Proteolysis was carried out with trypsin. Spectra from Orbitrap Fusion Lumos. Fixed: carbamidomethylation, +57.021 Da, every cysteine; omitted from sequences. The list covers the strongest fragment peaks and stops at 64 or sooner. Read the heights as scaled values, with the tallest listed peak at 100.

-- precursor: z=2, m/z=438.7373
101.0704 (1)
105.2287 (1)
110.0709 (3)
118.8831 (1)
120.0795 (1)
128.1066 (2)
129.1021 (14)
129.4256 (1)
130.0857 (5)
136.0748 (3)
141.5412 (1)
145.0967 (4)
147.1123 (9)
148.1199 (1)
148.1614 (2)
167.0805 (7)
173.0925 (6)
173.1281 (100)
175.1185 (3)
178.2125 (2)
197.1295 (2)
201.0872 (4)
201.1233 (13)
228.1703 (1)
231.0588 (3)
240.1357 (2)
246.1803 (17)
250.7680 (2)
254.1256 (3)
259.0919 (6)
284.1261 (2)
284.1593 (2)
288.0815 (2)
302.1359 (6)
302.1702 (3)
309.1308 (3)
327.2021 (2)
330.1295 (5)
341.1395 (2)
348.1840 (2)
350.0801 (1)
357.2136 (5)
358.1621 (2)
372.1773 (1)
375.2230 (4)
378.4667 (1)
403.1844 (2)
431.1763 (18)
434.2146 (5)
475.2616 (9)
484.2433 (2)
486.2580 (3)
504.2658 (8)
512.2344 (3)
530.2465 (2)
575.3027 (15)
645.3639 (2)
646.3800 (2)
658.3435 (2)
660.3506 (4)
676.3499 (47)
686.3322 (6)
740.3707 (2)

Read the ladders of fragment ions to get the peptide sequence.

With m/z 438.7373 and charge 2+, the precursor has a neutral mass of 875.460 Da.

y ions in order from the C-terminus, measured from water plus a proton (19.018):
y1 147.1123: +128.0945 = K
y2 246.1803: +99.0680 = V
y3 375.2230: +129.0427 = E
y4 504.2658: +129.0428 = E
y5 575.3027: +71.0369 = A
y6 676.3499: +101.0472 = T
Gap from the last y ion to MH+: 200.12 = maybe L/I + S, or T + V; order not shown

Reading from the N-terminal end, the b series starts at a proton (1.007):
b2 201.1233: +200.1160 = maybe L/I + S, or T + V; order not shown
b3 302.1702: +101.0469 = T

So far the sequence reads [200.1160 Da]TAEEVK, with masses in place of the unread parts.

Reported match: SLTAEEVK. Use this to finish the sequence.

SL accounts for the 200.1160 gap (calc. 200.116).
The peptide's calculated mass is 875.460 Da.

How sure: high
Matched peaks:
129.1021	y1-H2O
130.0857	y1-NH3
145.0967	int(TA-CO)
147.1123	y1
173.0925	int(TA)
173.1281	a2
201.0872	int(AE)
201.1233	b2
228.1703	y2-H2O
246.1803	y2
259.0919	int(EE)
284.1261	int(TAE-H2O)
284.1593	b3-H2O
302.1359	int(TAE)
302.1702	b3
330.1295	int(AEE)
357.2136	y3-H2O
358.1621	int(EEV)
375.2230	y3
431.1763	int(TAEE)
484.2433	b5-H2O
486.2580	y4-H2O
504.2658	y4
575.3027	y5
658.3435	y6-H2O
676.3499	y6